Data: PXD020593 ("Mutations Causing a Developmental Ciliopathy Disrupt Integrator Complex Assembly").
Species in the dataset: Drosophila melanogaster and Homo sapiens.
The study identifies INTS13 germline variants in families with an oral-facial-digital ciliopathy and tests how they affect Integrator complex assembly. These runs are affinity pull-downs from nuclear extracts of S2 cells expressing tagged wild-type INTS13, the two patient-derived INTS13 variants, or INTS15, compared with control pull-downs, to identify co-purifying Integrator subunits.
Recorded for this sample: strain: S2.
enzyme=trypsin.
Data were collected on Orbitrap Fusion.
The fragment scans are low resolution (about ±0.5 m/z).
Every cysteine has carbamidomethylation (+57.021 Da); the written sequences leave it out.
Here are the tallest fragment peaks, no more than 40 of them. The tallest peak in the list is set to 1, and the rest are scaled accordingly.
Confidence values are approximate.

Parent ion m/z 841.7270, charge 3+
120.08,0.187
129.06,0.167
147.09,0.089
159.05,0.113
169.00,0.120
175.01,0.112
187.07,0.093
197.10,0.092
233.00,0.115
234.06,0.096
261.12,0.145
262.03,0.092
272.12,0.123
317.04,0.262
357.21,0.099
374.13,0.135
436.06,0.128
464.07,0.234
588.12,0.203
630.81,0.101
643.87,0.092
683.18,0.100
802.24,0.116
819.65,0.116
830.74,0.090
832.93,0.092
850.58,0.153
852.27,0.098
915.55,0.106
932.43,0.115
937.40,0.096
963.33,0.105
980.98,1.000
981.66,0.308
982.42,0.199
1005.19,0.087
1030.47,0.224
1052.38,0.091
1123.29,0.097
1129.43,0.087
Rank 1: DSNFVPYIVDLHCDLETCLGR
Assignment confidence: 90%
Modifications: only the fixed ones
Formula: C109H167N29O36S2
Precursor mass error: +0.9 ppm
Explained intensity: 46%
Protein match: YLP motif-containing protein 1 (ZAP3, M9NGY4)
Position in protein: 1673-1693
Species: Drosophila melanogaster
Neutral mass: 2522.159 Da
Stretches of unproven order: D1-N3, Y7-L11, D14-G20
Assigned peaks: immonium F at 120.08 | y1+ at 175.01 | b3+ at 317.04 | a4+ at 436.06 | b4+ at 464.07 | y5-H2O+ at 588.12 | y10++ at 630.81 | y15++ at 932.43 | y8+ at 963.33 | y16++ at 980.98 | y17++ at 1030.47 | y9+ at 1123.29